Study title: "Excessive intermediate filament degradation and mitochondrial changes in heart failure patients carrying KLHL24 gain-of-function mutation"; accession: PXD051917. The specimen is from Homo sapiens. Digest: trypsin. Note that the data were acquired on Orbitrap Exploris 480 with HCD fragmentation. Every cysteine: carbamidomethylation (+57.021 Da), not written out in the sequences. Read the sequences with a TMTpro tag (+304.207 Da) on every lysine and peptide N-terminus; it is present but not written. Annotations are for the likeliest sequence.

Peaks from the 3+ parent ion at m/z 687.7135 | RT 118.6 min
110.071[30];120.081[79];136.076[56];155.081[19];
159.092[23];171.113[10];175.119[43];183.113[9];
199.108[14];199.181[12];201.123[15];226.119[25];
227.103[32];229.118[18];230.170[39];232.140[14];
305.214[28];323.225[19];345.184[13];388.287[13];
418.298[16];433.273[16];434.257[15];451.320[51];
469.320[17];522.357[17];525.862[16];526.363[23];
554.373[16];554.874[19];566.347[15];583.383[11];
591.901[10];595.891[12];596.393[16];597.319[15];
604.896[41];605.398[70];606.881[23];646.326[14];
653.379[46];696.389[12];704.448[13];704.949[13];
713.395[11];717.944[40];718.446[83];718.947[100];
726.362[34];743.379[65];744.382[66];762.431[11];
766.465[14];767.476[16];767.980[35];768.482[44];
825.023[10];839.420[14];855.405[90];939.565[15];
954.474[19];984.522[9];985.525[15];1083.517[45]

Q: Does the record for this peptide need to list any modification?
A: No modifications to list.

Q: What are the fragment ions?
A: 855.405 (b4); 136.076 (Imm-Y); 451.320 (y1); 653.379 (y3); 1083.517 (b6); 726.362 (b3); 305.214 (whole tag); 954.474 (b5); 434.257 (b1); 566.347 (y2); 597.319 (b2); 766.465 (y4)

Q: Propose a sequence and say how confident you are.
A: EYEEVEVLLSDK
Match confidence: 99%

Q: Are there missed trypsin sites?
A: None were missed.

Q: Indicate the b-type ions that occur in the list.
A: b1, b2, b3, b4, b5 and b6.